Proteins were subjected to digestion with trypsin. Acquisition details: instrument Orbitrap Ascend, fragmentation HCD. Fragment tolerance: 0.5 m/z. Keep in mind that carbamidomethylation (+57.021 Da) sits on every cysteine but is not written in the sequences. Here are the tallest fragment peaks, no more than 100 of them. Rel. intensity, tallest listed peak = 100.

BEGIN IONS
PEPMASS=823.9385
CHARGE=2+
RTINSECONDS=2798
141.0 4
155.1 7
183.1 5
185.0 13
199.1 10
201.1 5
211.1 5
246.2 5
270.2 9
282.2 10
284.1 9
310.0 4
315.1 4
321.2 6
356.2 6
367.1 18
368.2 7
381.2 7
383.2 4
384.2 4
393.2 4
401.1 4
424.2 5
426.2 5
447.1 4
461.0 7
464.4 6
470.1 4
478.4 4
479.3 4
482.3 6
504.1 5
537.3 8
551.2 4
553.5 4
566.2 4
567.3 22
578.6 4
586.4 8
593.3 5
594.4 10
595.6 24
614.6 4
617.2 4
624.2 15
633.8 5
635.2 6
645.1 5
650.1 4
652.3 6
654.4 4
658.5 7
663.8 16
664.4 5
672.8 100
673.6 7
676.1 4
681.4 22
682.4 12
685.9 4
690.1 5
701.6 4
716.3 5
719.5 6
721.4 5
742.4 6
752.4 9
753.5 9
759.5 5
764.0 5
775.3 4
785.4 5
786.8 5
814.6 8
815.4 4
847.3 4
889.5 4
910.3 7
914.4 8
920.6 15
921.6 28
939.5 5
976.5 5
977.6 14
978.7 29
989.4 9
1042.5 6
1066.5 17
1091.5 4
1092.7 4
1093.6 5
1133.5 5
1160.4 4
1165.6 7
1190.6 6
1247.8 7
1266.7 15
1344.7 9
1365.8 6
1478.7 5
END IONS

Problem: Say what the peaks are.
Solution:
y1 185.0
y2 284.1
y5 567.3
y10 1066.5
y11 1165.6
y12 1266.7
y12 2+ 633.8
y13 1365.8
y14 1478.7
b3 282.2
b5 482.3
y6-H2O 664.4
b5-H2O 464.4
b8-H2O 719.5
a2 141.0

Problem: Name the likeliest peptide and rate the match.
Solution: {"APIVTVGVNNDPADVR[Label:13C(6)15N(4)]": 0.98}

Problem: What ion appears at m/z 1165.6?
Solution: You are looking at y11 at m/z 1165.6, which corresponds to the last 11 residues (VGVNNDPADVR), charge 1+.

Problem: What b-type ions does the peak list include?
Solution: b3 and b5.

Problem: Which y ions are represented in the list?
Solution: y1, y2, y5, y10, y11, y12, y13 and y14.

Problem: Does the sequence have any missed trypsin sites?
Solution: The peptide contains none.